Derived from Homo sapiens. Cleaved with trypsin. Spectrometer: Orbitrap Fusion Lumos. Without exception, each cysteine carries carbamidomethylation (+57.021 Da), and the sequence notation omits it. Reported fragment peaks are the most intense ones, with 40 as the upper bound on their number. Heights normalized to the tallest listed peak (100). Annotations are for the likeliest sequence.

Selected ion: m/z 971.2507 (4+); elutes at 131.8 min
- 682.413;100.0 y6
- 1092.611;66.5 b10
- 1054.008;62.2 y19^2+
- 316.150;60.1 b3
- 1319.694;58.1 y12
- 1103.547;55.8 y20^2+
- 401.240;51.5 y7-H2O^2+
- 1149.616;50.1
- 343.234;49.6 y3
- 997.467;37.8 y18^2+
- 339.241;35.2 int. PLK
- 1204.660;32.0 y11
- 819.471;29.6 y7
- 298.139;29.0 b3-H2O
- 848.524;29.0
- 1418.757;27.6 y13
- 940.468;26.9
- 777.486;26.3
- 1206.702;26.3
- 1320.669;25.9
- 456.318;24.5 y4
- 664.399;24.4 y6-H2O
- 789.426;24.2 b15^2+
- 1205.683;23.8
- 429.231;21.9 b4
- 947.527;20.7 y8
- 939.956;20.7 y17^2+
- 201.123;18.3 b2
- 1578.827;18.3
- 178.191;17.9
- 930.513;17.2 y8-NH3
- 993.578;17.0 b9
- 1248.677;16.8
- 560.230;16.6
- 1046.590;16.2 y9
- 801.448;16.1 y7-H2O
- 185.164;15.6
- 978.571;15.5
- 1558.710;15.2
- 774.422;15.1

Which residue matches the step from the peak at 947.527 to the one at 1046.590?
The distance between the peaks is 99.063, which fits the residue mass of valine (V), 99.068.

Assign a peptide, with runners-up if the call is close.
LSDIPLKPEVLAEDGVVLDSEDEVDSAVQHPELPVK
Match confidence: almost certain

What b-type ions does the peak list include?
b2, b3, b4, b9, b10 and b15.

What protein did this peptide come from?
Testis-expressed protein 2 (TEX2, Q8IWB9), residues 439 to 474.